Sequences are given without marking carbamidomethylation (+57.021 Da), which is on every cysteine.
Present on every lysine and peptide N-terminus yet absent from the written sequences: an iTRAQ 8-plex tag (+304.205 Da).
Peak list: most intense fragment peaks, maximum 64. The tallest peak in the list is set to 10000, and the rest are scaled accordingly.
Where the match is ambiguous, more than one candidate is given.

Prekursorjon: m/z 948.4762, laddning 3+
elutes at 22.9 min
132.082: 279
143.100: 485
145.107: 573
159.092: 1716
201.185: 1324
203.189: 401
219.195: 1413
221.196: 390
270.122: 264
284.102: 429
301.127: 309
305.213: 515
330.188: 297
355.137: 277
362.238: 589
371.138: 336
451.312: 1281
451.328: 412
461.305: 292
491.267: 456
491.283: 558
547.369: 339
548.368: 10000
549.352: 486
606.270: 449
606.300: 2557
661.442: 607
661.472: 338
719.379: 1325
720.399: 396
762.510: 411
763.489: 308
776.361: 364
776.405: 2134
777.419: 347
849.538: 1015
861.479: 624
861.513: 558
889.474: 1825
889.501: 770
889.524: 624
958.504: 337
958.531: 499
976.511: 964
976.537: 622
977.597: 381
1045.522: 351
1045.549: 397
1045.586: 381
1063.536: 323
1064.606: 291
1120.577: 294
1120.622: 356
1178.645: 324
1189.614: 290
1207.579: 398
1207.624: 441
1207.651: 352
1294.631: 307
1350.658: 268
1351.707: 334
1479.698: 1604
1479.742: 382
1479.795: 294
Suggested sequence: GEDLGLSSGSSGQWNSQSTLPK
Reliability: high, 99%
Chemical formula: C107[13C]14H195N33[15N]2O43
Calculated mass: 2842.4558 Da
Error: -17.2 ppm
Matched intensity: 60%
Bonds covered: 21 of 21
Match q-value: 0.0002
Measured neutral mass: 2842.407 Da
Residues whose order the peaks leave open: none
Assignments: 159.092 imm W | 301.127 int WN | 305.213 whole tag | 362.238 b1 | 451.312 y1 | 491.283 b2 | 548.368 y2 | 606.300 b3 | 661.442 y3 | 719.379 b4 | 762.510 y4 | 776.405 b5 | 777.419 b5 isotope | 849.538 y5 | 889.501 b6 | 958.504 b7-H2O | 976.537 b7 | 977.597 y6 | 1045.549 b8-H2O | 1063.536 b8 | 1064.606 y7 | 1120.577 b9 | 1178.645 y8 | 1189.614 b10-H2O | 1207.624 b10 | 1294.631 b11 | 1351.707 b12 | 1479.742 b13

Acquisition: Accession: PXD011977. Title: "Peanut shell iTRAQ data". Species of origin: Arachis hypogaea. The sample: run type: fraction series; material: shell; extract: high-pH reversed-phase peptide fraction; itraq channels: mixed treatment conditions. Protein digestion was performed with trypsin. Data acquired on TripleTOF 5600.